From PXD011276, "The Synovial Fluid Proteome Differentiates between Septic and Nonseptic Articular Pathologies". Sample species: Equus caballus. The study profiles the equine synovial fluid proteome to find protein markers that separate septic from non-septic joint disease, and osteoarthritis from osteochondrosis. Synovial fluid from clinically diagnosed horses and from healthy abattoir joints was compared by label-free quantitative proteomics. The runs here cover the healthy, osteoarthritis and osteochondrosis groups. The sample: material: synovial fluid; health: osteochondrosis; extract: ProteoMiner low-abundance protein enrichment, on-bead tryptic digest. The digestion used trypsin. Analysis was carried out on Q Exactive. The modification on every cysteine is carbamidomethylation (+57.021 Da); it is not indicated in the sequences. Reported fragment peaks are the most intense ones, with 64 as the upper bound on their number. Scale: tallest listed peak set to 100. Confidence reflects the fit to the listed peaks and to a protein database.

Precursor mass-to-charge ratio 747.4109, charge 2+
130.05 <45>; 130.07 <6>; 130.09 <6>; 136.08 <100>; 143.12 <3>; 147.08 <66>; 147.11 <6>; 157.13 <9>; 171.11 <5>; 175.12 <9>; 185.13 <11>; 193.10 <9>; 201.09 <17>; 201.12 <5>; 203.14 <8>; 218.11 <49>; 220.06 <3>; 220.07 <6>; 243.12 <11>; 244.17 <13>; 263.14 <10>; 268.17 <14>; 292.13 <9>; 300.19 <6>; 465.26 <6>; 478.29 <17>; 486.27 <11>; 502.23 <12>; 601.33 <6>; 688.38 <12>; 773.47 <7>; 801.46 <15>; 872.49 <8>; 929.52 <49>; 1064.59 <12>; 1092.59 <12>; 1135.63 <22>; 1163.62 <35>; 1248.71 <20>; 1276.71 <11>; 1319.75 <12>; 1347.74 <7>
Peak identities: 147.08 [y1 +Q]; 218.11 [y2 +A]; 688.38 [b6]; 801.46 [b7 +I]; 872.49 [b8 +A]; 929.52 [b9 +G]; 465.26 [b9++]; 1092.59 [b10 +Y]; 1163.62 [b11 +A]; 1276.71 [b12 +L]; 1347.74 [b13 +A]; 130.05 [y1-NH3]; 201.09 [y2-NH3]; 773.47 [a7]; 1064.59 [a10]; 1135.63 [a11]; 1248.71 [a12]; 1319.75 [a13]; 143.12 [int. VA-CO]; 157.13 [int. AI-CO]; 171.11 [int. VA]; 185.13 [int. AI]; 201.12 [int. TV]; 292.13 [int. AGY]; 136.08 [imm. Y]
Best hit: RPYTVAIAGYALAQ
Probability: 99%
Could also be: none
PTMs: none | Formula: C69H108N18O19 | Calculated mass: 1492.8038 Da | Precursor mass error: +2.3 ppm | Share of listed intensity explained: 78% | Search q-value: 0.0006 | Species: Equus caballus | Observed mass: 1492.807 Da | Cleavage: one end was not made by the enzyme | Order not fixed by the main ion series: R1-A6